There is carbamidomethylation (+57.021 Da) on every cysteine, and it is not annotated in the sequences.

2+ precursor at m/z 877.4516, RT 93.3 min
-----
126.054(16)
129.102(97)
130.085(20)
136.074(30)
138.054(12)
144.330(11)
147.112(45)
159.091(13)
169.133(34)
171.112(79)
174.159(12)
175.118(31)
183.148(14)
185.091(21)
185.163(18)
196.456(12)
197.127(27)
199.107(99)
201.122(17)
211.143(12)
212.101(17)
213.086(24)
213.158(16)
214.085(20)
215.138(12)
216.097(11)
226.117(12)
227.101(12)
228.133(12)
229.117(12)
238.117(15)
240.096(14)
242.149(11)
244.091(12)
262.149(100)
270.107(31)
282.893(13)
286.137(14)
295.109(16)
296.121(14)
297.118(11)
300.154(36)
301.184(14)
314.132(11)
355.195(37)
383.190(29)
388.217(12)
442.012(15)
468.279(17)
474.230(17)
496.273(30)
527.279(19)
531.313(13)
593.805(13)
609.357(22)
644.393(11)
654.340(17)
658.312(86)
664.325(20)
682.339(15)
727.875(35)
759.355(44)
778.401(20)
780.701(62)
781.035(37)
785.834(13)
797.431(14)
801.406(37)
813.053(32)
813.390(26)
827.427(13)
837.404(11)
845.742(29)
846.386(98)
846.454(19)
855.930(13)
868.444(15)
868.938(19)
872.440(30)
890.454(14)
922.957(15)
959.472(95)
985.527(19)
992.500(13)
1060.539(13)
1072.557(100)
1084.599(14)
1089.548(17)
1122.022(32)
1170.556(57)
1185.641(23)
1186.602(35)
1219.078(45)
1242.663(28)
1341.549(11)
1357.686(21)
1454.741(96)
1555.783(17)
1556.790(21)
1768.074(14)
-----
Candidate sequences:
#1 TPTPDGILLSTPSPDSR (near certain, 99%)
Monoisotopic mass: 1752.8894 Da
Error: -0.4 ppm
Matched intensity: 49%
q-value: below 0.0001
Taxon: Sparus aurata
Order not shown by the fragments: T1-P2, P12-S13, P14-D15
Explained peaks: 175.118 y1 | 262.149 y2 | 474.230 y4 | 658.312 y6 | 759.355 y7 | 846.386 y8 | 959.472 y9 | 1072.557 y10 | 1185.641 y11 | 1242.663 y12 | 1357.686 y13 | 1454.741 y14 | 727.875 y14^2+ | 1555.783 y15 | 778.401 y15^2+ | 199.107 b2 | 300.154 b3 | 682.339 b7 | 664.325 b7-H2O | 171.112 a2 | 654.340 a7 | 868.444 precursor-H2O^2+ | 868.938 precursor-NH3^2+ | 185.091 int PS | 201.122 int LS | 213.086 int PD | 270.107 int PDG | 286.137 int DGI | 296.121 int TPD-H2O | 314.132 int TPD | 383.190 int PDGI | 496.273 int PDGIL | 609.357 int PDGILL | 1556.790 y15 13C

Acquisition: The sample was taken from Sparus aurata. Conditions of this sample: material: skin mucus; treatment: hypoxia. Protease for the digest: trypsin. Which instrument? Q Exactive.